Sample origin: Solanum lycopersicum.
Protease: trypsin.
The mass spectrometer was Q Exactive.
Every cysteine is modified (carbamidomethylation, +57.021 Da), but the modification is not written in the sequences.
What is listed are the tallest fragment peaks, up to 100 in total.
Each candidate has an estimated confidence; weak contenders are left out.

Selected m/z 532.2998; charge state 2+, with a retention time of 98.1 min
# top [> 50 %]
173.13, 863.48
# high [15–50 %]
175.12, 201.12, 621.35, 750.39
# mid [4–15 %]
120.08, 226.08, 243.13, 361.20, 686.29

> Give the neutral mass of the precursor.
1062.585 Da, the result of (m/z minus 1.00728) times 2.

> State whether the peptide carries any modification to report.
Nope.

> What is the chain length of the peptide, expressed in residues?
8 residues long.

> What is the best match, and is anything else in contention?
SIIEFLWR
Estimated confidence: 0.99

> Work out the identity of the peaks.
Imm-F 120.08 | a2 173.13 | y1 175.12 | b2 201.12 | internal IE 243.13 | y2 361.20 | y4 621.35 | y5 750.39 | y6 863.48

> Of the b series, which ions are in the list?
b2.

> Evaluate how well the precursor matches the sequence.
The deviation from the calculated m/z of 532.3004 is -1.1 ppm.